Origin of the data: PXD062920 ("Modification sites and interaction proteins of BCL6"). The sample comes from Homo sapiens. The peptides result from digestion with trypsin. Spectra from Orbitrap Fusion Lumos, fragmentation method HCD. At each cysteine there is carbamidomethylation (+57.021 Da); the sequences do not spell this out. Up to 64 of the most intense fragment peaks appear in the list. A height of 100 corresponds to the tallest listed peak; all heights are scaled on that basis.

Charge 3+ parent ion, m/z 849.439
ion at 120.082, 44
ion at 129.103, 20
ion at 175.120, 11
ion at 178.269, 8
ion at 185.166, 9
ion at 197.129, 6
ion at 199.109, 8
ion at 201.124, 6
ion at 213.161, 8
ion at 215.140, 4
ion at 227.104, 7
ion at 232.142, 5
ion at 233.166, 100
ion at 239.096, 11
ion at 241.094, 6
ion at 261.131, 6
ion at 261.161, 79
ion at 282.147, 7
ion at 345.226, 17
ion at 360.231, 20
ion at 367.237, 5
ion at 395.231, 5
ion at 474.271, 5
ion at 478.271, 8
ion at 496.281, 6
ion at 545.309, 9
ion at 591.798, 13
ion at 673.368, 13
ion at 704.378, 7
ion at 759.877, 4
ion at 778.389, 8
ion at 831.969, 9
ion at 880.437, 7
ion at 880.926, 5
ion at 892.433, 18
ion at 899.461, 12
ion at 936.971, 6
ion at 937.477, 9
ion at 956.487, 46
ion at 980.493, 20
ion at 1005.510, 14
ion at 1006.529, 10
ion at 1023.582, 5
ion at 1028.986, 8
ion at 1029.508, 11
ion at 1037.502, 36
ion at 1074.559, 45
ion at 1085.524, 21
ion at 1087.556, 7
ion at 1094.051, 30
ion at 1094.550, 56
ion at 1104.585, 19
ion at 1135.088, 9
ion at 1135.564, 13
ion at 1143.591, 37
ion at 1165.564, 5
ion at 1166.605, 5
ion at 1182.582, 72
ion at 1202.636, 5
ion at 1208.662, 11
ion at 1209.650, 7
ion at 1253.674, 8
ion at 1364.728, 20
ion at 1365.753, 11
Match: not identified